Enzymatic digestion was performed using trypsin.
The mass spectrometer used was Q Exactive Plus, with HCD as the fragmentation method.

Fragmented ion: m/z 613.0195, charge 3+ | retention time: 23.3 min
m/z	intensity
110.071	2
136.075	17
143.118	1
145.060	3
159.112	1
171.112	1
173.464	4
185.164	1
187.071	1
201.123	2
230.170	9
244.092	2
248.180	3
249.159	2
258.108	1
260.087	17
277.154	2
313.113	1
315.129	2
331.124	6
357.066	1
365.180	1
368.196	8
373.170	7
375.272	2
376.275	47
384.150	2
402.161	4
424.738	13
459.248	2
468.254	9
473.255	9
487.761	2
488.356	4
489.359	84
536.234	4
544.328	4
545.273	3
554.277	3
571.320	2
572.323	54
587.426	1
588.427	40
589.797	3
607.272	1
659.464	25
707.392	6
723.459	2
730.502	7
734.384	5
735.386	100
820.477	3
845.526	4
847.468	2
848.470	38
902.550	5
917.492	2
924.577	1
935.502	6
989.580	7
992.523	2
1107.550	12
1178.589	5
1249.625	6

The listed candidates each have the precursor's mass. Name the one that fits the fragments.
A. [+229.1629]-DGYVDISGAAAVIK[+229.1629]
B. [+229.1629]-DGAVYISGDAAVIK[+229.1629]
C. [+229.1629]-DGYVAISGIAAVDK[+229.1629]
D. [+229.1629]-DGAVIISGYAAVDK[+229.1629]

Choice B, [+229.1629]-DGAVYISGDAAVIK[+229.1629].

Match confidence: 0.99
Peak assignments:
735.386,b5
489.359,y2
572.323,b4
376.275,y1
588.427,y3
848.470,b6
659.464,y4
136.075,immonium Y
260.087,internal SGD
1107.550,b9
473.255,b3
230.170,whole tag
730.502,y5
989.580,y8
373.170,internal ISGD
935.502,b7
331.124,internal SGDA
1249.625,b11
707.392,a5
902.550,y7
1178.589,b10
544.328,a4
845.526,y6
145.060,internal SG
820.477,a6
249.159,internal YI-CO
201.123,internal IS
917.492,b7-H2O
277.154,internal YI
244.092,internal GDA
992.523,b8
315.129,internal GDAA
143.118,internal AV-CO
171.112,internal AV
258.108,internal DAA
187.071,internal DA